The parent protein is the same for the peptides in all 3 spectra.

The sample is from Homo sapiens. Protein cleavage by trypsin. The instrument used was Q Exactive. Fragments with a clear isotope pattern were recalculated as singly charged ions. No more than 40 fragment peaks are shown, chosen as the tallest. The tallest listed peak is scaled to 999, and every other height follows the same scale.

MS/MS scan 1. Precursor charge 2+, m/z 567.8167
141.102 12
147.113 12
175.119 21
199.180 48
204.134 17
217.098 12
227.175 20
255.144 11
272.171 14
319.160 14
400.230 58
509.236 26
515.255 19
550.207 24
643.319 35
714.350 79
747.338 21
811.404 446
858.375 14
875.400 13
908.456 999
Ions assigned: y1 (175.12), a2 (199.18), b2 (227.18), y2-NH3 (255.14), y2 (272.17), y3 (400.23), internal PPAQD (509.24), y4 (515.26), y5 (643.32), y6 (714.35), y7 (811.40), y8 (908.46)
Best match: LLPPAQDQPR
Reliability: very strong, 99%

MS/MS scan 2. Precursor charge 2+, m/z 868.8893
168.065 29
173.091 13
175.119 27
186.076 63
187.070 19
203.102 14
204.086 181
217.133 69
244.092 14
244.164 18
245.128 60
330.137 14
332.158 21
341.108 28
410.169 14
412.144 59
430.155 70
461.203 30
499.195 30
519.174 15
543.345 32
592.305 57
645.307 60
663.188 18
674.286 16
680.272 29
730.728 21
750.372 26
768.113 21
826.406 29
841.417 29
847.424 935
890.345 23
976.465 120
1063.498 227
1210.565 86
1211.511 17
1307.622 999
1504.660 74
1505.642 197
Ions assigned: y1 (175.12), b2 (187.07), internal TT (203.10), internal PF-CO (217.13), b3 (244.09), internal PF (245.13), internal PFS (332.16), b4-H2O (341.11), b5-H2O (412.14), b5 (430.16), internal PFSE (461.20), y5 (592.31), y12-H2O²⁺ (645.31), y7 (750.37), y8 (847.42), b9 (890.35), y9 (976.47), y10 (1063.50), y11 (1210.57), y12 (1307.62)
Best match: GEGDAPFSEPGTTSTQR
Reliability: very strong, 99%

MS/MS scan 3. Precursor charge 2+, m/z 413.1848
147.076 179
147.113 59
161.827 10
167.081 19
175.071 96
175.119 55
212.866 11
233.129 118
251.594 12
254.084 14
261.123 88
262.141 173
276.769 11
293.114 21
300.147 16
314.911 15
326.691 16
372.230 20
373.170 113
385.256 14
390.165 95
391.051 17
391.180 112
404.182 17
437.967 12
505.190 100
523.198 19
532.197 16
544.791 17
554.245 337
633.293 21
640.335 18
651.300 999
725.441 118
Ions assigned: a2 (147.08), y1 (147.11), b2 (175.07), internal PY-CO (233.13), internal PY (261.12), y2 (262.14), internal YE (293.11), y3-H2O (373.17), internal PYE (390.17), y3 (391.18), p-H2O²⁺ (404.18), internal PYED (505.19), y4 (554.25), y5-H2O (633.29), y5 (651.30)
Best match: SSPYEDK
Reliability: very strong, 99%

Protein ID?
Serine/arginine repetitive matrix protein 2 (SRRM2, Q9UQ35).